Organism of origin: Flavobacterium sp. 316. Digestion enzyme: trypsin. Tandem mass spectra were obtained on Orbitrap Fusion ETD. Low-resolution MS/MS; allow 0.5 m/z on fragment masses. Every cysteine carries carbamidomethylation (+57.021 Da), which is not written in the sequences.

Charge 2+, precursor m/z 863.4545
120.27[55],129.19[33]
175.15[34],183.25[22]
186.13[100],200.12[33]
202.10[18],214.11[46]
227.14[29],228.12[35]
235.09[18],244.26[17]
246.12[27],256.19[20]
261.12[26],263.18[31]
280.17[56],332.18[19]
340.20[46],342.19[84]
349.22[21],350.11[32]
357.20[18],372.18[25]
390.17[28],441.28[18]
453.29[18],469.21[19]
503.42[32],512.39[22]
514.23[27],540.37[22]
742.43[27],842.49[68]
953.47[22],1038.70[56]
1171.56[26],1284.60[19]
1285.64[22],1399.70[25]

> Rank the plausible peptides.
NVQVESVQPEIIENK
Reliability: 99%

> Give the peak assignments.
y2 +NK 261.12, y3 +E 390.17, y4 +I 503.42, y7 +PEI 842.49, y11 1285.64, b2 +NV 214.11, b3 +Q 342.19, b4 +V 441.28, y1-H2O 129.19, y3-H2O 372.18, a2 186.13, y8-NH3 or a9 953.47

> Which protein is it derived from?
Por secretion system C-terminal sorting domain-containing protein (NU08_4542, A0A444VSI7, Flavobacterium anhuiense), residues 1822 to 1836; number of other genes with the same peptide: 1.

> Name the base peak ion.
m/z 186.13 is due to a2, that is, the first 2 residues (NV), charge 1+, minus CO.

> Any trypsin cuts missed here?
The peptide contains none.

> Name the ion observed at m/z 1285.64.
Peak at m/z 1285.64, assigned y11: the last 11 residues (ESVQPEIIENK), charge 1+.